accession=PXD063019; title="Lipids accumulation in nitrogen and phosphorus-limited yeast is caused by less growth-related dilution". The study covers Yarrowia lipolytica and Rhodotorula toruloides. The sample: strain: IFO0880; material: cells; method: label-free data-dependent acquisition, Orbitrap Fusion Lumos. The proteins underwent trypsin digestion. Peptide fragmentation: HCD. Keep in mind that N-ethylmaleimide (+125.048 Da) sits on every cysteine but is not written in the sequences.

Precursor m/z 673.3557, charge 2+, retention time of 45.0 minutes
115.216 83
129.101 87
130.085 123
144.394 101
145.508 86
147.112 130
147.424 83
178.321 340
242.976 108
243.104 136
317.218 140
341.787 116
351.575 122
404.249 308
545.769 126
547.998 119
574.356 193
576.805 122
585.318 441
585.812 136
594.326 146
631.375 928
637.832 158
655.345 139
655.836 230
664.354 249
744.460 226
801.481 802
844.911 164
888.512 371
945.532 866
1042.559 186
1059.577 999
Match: ASQNGSGLGGISGLK, near certain, 99%
Monoisotopic mass: 1344.6997 Da | Error: -2.1 ppm | Bond coverage: 12 of 14 | Precursor neutral mass: 1344.697 Da | Order not shown by the fragments: G10-I11, G13-L14
Marked peaks: y1-18 = 129.101; y1-17 = 130.085; y1 = 147.112; y3 = 317.218; y4 = 404.249; y6 = 574.356; y13-18^2 = 585.318; y13-17^2 = 585.812; y13^2 = 594.326; y7 = 631.375; y14^2 = 637.832; prec-18^2 = 664.354; y8 = 744.460; y9 = 801.481; y10 = 888.512; y11 = 945.532; y12-17 = 1042.559; y12 = 1059.577